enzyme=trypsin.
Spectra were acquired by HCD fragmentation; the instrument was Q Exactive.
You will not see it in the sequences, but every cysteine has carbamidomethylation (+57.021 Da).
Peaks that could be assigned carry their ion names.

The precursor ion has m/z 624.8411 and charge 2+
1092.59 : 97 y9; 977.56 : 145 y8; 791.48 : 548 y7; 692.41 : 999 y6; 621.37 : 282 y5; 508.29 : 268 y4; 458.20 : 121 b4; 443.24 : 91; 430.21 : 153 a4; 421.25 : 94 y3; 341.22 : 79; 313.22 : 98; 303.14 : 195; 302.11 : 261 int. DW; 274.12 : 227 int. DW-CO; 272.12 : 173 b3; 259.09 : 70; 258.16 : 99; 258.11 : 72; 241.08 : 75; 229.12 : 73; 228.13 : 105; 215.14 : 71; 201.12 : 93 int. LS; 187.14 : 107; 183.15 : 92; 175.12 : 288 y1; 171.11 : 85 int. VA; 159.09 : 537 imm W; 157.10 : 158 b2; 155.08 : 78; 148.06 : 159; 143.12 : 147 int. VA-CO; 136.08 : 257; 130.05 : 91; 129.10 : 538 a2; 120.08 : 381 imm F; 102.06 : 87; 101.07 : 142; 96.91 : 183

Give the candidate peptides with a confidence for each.
GVDWVALSFVR
How sure: very high

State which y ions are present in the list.
y1, y3, y4, y5, y6, y7, y8 and y9.

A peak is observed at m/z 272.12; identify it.
That's b3 at m/z 272.12, in other words the first 3 residues (GVD), charge 1+.